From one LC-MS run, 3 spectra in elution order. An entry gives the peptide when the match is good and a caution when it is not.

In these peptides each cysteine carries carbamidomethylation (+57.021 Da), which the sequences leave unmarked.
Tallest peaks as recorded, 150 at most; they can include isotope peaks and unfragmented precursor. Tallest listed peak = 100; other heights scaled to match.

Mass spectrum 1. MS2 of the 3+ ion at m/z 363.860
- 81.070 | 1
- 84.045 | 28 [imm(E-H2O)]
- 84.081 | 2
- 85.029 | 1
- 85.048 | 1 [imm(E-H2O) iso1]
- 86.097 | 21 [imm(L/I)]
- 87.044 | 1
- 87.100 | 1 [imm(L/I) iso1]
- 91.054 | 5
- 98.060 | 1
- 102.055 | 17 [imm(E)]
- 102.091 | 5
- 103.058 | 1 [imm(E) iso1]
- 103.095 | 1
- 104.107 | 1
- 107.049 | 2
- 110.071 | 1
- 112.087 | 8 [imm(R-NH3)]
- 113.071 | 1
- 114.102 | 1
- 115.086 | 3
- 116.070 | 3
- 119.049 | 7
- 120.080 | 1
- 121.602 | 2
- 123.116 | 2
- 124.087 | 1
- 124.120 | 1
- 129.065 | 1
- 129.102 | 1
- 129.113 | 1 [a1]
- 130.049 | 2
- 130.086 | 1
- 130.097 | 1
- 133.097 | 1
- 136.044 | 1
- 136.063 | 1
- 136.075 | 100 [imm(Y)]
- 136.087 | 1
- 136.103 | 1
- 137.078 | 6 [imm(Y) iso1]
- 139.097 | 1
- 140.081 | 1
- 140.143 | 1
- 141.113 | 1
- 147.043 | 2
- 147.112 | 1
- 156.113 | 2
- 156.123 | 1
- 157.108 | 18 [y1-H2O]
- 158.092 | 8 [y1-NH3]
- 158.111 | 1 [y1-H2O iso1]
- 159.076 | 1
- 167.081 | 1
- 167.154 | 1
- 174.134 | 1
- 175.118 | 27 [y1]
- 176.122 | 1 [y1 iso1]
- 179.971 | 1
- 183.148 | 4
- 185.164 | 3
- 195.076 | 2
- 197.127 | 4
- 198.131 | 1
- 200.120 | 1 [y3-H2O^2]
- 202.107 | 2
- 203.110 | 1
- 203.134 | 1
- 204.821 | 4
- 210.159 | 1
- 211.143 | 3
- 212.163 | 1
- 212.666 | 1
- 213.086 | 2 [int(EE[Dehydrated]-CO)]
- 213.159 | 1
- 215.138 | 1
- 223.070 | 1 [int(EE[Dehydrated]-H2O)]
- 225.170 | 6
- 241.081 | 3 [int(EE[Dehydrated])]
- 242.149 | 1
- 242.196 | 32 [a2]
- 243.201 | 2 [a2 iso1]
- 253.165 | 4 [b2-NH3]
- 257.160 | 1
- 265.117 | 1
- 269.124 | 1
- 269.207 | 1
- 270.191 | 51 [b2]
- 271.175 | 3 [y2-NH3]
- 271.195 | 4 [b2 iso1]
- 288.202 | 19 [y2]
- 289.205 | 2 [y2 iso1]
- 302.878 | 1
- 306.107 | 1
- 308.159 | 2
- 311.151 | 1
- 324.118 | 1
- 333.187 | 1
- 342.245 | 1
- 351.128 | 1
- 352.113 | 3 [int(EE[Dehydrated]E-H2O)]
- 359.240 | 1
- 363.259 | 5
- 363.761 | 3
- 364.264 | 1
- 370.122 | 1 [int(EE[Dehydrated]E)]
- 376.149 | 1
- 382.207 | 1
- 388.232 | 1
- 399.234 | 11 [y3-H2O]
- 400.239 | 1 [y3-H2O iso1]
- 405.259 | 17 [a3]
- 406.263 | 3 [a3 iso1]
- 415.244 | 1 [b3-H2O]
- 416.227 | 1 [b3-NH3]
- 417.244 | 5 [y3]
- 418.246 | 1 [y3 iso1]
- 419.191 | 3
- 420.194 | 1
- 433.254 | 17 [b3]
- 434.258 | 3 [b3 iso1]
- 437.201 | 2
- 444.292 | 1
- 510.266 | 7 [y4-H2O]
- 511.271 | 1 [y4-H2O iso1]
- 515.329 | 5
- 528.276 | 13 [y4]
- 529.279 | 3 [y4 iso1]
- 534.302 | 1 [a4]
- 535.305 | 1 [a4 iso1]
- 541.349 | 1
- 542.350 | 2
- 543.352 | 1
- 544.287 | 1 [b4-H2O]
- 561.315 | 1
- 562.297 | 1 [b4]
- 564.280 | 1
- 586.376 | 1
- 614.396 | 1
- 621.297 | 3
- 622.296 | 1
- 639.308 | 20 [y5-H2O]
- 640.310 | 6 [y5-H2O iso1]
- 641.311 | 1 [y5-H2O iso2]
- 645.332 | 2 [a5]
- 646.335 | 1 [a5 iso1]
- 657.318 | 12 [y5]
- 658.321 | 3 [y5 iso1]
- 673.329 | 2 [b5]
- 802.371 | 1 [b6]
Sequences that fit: {"RLYEE[Dehydrated]EIR": 0.85, "RLYEEE[Dehydrated]IR": 0.05}
These differ only in where the modification sits.

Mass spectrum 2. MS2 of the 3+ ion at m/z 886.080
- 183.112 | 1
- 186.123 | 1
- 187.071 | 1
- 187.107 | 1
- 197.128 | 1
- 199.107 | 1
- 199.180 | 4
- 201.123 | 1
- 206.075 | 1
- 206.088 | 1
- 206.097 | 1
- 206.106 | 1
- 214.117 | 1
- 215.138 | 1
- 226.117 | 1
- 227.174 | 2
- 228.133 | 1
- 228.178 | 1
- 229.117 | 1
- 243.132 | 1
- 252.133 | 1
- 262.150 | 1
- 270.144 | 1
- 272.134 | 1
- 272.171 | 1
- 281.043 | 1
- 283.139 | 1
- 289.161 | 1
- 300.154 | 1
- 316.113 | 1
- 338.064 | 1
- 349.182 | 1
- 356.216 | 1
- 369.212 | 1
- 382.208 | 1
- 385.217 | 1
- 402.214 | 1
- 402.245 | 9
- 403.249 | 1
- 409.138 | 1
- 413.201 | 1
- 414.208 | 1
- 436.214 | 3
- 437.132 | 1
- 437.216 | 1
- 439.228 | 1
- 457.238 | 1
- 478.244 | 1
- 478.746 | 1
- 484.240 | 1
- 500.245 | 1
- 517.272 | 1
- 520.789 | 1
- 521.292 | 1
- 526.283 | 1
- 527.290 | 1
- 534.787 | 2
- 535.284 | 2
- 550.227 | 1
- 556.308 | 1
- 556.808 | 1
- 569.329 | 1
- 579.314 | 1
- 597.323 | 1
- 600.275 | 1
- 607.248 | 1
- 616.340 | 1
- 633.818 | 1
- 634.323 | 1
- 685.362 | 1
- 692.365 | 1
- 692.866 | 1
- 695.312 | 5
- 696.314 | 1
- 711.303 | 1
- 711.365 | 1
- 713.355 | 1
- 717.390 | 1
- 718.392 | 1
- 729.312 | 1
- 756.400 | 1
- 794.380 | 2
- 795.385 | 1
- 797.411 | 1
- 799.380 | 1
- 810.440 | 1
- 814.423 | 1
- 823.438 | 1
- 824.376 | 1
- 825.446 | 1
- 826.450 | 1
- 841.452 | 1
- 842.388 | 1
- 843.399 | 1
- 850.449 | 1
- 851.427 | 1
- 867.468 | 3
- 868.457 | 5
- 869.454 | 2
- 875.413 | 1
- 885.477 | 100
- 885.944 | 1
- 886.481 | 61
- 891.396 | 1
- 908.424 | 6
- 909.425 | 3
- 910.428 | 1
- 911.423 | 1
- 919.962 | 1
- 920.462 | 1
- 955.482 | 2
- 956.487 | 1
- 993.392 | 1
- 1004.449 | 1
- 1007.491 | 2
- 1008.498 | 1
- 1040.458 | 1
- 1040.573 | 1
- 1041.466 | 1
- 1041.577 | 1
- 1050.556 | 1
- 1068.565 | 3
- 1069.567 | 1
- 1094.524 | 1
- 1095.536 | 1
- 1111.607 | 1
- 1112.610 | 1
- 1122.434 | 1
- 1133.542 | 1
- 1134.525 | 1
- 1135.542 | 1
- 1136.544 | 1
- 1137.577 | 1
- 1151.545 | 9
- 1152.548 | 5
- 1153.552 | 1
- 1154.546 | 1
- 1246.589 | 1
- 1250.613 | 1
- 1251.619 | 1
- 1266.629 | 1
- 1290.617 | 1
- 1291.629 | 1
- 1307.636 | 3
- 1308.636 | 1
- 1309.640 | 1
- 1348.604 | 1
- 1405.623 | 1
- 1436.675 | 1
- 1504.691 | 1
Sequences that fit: not identified

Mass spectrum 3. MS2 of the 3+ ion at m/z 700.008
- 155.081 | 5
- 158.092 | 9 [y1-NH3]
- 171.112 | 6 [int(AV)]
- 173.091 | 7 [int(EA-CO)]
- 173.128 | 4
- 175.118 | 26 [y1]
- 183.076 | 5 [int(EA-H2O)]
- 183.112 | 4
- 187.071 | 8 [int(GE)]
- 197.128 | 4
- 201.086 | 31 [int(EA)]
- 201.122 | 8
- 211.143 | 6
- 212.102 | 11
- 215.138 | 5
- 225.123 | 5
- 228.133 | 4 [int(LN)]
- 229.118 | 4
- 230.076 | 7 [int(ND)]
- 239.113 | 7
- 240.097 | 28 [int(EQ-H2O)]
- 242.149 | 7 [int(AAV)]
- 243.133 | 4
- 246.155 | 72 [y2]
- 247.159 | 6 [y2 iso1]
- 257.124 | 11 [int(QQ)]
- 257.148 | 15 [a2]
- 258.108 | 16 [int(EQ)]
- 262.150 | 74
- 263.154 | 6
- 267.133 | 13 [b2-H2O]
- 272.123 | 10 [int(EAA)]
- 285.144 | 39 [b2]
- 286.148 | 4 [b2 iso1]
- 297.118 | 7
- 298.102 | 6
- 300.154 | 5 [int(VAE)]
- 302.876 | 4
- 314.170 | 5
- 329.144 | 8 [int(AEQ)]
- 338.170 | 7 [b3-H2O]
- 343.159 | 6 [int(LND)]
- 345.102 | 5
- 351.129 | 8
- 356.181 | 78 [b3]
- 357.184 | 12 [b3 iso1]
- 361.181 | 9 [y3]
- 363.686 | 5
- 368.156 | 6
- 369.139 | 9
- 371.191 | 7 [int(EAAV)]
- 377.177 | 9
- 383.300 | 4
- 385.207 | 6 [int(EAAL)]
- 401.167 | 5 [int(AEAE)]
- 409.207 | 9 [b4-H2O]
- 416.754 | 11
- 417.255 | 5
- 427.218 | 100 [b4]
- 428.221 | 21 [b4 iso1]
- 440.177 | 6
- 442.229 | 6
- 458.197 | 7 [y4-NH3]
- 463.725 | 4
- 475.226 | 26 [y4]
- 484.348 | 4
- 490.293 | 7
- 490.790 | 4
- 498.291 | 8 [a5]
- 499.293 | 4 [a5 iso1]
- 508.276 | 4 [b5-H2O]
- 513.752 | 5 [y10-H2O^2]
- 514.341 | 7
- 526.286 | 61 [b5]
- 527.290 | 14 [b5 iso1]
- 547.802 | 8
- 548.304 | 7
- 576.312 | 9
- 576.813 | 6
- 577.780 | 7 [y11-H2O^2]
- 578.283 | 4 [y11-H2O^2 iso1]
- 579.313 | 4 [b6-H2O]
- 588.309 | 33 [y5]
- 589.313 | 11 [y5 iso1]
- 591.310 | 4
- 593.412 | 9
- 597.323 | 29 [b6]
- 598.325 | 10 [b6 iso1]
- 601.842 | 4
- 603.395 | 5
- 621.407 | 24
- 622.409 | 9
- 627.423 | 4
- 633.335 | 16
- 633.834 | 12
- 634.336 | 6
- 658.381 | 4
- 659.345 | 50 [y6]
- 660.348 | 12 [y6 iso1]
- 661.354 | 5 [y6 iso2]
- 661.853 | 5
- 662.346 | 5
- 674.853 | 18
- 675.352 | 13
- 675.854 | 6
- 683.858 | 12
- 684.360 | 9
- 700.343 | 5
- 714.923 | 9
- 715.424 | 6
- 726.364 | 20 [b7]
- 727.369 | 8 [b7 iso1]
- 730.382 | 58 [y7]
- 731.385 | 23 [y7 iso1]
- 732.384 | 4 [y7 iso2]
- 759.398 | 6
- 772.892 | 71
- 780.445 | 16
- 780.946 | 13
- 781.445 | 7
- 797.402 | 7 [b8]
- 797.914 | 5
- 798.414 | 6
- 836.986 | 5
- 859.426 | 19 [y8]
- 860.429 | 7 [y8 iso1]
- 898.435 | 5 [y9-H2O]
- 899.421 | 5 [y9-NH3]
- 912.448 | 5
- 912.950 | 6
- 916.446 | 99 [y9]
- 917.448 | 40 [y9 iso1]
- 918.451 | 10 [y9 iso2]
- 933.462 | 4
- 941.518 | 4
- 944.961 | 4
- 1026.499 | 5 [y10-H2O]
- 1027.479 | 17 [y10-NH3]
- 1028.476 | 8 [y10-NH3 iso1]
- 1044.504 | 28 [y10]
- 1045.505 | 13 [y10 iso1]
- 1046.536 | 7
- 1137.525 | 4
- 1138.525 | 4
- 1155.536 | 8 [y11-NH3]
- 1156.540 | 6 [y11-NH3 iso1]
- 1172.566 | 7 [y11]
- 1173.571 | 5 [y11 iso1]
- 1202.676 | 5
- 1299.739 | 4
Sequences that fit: {"[Acetyl]-LEAAVAEAEQQGEAALNDAR": 0.85}

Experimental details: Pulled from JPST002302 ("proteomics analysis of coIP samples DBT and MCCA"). The material is from Mus musculus. Sample conditions: genotype: wild type; treatment: anti-MCCA antibody pull-down. Cleavage enzyme: trypsin. Instrument: Q Exactive, HCD.